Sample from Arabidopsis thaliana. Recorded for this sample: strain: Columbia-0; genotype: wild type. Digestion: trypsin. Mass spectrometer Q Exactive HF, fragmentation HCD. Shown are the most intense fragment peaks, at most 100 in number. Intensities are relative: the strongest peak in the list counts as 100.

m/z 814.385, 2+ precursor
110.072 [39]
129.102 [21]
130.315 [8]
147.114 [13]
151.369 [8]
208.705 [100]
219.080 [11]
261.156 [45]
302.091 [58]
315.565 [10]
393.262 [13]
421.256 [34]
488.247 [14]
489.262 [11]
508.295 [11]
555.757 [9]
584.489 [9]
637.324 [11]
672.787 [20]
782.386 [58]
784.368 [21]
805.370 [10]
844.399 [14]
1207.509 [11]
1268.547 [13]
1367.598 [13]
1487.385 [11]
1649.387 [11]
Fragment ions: 110.072: Imm-H, 129.102: y1-18, 147.114: y1, 261.156: y2, 393.262: a4, 421.256: b4, 489.262: y4, 508.295: b5, 637.324: b6, 672.787: y11^2, 782.386: precursor-64^2, 784.368: b7, 805.370: precursor-18^2, 844.399: y7, 1207.509: y10, 1268.547: b11, 1367.598: b12
Rank 1: GIIHSEM[Oxidation]PEEEVNK (prob. 0.99)
Mods: oxidation on M7; Formula: C68H110N18O26S; Matched intensity: 59%; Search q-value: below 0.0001; Stretches of unproven order: G1-I3, P8-E10